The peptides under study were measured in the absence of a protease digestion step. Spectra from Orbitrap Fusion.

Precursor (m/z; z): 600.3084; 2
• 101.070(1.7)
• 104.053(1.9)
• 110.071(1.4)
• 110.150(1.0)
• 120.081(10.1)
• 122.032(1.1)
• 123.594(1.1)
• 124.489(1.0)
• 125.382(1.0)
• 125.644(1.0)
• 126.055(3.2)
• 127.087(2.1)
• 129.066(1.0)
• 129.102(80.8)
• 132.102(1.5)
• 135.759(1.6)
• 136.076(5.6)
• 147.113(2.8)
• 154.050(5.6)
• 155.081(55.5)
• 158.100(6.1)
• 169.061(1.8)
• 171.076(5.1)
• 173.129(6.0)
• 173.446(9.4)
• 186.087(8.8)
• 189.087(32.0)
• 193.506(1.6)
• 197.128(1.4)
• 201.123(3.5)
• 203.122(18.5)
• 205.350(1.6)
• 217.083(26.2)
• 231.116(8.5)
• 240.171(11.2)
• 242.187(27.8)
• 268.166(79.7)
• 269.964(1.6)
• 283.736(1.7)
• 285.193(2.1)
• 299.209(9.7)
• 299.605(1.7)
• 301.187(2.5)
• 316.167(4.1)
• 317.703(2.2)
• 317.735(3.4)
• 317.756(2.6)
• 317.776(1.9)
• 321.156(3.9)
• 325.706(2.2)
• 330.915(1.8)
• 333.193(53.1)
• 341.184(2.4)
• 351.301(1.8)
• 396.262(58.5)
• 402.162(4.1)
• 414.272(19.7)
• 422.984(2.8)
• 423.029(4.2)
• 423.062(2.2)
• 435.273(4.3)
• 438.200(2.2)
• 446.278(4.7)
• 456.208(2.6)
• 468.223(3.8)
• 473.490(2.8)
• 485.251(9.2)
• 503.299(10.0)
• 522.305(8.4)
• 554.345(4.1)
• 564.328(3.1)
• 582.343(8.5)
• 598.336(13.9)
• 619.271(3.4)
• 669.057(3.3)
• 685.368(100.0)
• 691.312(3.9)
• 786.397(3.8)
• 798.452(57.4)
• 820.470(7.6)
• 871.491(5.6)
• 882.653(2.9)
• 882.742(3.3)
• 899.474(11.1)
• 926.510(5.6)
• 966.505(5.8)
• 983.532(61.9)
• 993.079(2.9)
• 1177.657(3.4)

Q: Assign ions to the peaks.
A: 101.070 [immonium Q]; 120.081 [immonium F]; 136.076 [immonium Y]; 189.087 [a2]; 217.083 [b2]; 321.156 [y2-NH3]; 402.162 [b4]; 468.223 [y3-NH3]; 485.251 [y3]; 598.336 [y4]; 685.368 [y5]; 798.452 [y6]; 926.510 [y7]; 966.505 [y8-NH3]; 983.532 [y8]

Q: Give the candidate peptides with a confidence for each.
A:
* SEGQISIFRY - near certain, 99%

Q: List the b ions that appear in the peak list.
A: b2 and b4.

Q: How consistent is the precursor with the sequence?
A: By calculation the m/z is 600.3064, which means an error of +3.3 ppm.